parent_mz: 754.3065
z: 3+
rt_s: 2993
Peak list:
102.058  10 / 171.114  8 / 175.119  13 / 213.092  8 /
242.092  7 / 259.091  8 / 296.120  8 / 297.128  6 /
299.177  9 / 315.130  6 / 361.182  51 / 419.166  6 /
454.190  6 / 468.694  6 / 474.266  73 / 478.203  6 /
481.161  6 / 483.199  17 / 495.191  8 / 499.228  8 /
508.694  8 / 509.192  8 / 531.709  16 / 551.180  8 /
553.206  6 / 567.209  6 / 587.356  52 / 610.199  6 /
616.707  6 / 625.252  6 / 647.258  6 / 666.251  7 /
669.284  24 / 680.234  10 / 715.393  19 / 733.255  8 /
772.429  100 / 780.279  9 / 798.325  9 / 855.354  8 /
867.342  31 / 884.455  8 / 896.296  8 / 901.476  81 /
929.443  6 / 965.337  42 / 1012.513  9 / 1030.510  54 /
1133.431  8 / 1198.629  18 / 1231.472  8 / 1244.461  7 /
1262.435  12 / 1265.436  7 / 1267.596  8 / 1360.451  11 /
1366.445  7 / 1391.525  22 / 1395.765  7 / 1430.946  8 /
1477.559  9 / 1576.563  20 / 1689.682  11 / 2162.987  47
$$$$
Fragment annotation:
  175.119 y1 +R
  361.182 y3 +GE
  474.266 y4 +L
  587.356 y5 +L
  772.429 y7 +GQ
  901.476 y8 +E
  1030.510 y9 +E
  1198.629 y11 +PA
  171.114 b2 +VA
  299.177 b3 +Q
  896.296 b8
  1360.451 b12
  884.455 y8-NH3
  1012.513 y9-H2O
  669.284 b7-H3PO4
  798.325 b8-H3PO4
  965.337 b9-H3PO4
  1133.431 b11-H3PO4
  1262.435 b12-H3PO4
  1391.525 b13-H3PO4
  1576.563 b15-H3PO4
  1689.682 b16-H3PO4
  259.091 EE internal
  315.130 EGQ internal
Best match: VAQS(+79.97)DGEES(+79.97)PAEEGQLLGER [firm, 99%]
Formula: C85H139N25O43P2 | Theoretical neutral mass: 2259.8934 Da | Backbone bonds with an ion: 11 of 19 | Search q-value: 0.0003 | Source protein: Protein transport protein Sec31A (Sec31a, Q9Z2Q1) | Residues: 523-542 | Order taken from the database: V1-A2, S4-E8, P10-A11, G14-Q15, G18-E19

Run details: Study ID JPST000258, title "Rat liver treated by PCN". Organism of origin: Rattus rattus. Recorded for this sample: material: liver. Digest: trypsin. The peptides were measured on TripleTOF 5600.